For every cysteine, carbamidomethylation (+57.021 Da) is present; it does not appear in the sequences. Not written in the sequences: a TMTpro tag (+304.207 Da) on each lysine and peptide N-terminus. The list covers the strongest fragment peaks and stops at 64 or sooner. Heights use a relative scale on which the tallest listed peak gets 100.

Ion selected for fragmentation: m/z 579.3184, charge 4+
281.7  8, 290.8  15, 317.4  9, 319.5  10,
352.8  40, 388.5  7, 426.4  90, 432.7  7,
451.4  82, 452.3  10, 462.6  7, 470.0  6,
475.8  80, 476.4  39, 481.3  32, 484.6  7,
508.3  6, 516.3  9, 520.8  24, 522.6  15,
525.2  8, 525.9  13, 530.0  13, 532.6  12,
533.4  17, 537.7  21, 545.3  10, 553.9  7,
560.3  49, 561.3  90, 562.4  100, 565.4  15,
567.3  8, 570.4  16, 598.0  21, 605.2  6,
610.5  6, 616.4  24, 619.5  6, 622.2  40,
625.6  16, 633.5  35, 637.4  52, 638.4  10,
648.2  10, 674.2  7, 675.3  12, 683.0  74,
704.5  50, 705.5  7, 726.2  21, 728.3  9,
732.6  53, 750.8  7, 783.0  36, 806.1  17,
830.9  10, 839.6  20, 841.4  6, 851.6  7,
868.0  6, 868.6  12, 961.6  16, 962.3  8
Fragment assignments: y1 451.4, y2^2 290.8, y3 637.4, y3^2 319.5, y5^2 432.7, y8^2 561.3, y9^2 625.6, y10^2 683.0, y11^2 732.6, y12^2 806.1, y13^2 841.4, b4 704.5, b5 851.6, b8^2 598.0, b11^2 726.2, b12^2 783.0, b13^2 839.6, b14^2 868.0, y3-H2O 619.5, b3-NH3 or y9-H2O^2 616.4, b3 or b9^2 633.5, y1 iso1 452.3, y3 iso1 638.4, b4 iso1 705.5
Leading candidate: TVQAFVDEANANLGEK
Reliability: 0.99
Competing matches: none in contention
Mods: only the fixed ones
Molecular formula: C89[13C]14H166N22[15N]4O33
Calculated monoisotopic mass: 2313.2462 Da
Mass error: -0.7 ppm
Intensity explained: 45%
Backbone bonds with an ion: 11 of 15
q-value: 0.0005
Protein match: Elongation factor Ts (tsf, A0A5P2AMX8)
Residues: 123-138
Neutral mass: 2313.244 Da
Residues the ladder does not order: T1-Q3, A9-A11

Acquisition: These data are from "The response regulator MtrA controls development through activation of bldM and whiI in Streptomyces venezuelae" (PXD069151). Source species: Streptomyces venezuelae. Experimental condition: strain: NRRL B-65442; material: mycelium from agar colonies; time: 5 days; mixed channels: wild type and mtrA deletion, each on MYM agar and R2YE agar; genome: NZ_CP018074.1. Cleavage enzyme: trypsin. Fragmentation was carried out by CID, with Orbitrap Eclipse as the instrument. Expect fragment mass errors of up to 0.5 m/z.